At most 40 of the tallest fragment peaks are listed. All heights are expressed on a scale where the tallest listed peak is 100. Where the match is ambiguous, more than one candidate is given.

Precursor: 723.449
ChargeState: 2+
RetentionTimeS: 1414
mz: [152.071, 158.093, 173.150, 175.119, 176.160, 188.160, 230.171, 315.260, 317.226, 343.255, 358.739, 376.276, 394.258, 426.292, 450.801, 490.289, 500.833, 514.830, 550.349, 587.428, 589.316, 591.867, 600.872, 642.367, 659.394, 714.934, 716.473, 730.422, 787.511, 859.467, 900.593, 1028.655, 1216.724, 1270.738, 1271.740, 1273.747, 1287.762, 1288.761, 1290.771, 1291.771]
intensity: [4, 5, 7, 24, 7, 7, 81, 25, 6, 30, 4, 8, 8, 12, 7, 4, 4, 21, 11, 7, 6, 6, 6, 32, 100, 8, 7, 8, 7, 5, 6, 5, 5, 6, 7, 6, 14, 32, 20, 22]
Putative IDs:
#1 [+229.1629]-K[+229.1629]EAIQATAR 0.99
PTMs: a TMT 6/10/11-plex tag on the N-terminus and a TMT 6/10/11-plex tag on K1 | Monoisotopic mass: 1444.8768 Da | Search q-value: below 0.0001 | Precursor neutral mass: 1444.883 Da
Annotation: y1 = 175.12, y7 = 730.42, y8 = 859.47, b1 = 587.43, b2 = 716.47, b3 = 787.51, b4 = 900.59, b4^2 = 450.80, b5 = 1028.66, b5^2 = 514.83, b6^2 = 550.35, b7^2 = 600.87, y1-17 = 158.09, b7-18^2 = 591.87, precursor-17^2 = 714.93, tag ion = 230.17

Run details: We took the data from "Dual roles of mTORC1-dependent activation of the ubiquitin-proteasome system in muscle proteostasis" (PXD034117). Biological source: Mus musculus. Digestion: trypsin. Acquisition was done on Q Exactive HF.